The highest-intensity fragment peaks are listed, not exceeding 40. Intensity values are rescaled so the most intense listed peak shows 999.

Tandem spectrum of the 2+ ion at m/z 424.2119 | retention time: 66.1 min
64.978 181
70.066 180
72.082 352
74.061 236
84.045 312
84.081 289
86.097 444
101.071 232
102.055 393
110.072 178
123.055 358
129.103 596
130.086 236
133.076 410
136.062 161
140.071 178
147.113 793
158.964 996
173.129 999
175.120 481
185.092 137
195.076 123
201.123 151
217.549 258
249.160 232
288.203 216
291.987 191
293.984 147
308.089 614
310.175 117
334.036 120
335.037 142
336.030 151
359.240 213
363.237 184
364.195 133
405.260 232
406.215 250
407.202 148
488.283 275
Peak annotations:
mz,ion
74.061,Imm-T
84.045,Imm-E-H2O
86.097,Imm-L/I
102.055,a1
175.120,y1
288.203,y2
359.240,y3
488.283,y4
Match: ETEEAIR
ID confidence: 0.65
Could also be: anything else (confidence 0.35)

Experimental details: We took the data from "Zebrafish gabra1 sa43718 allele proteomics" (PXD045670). The sample under study is from Danio rerio. Digestion enzyme: trypsin. Measured on Q Exactive.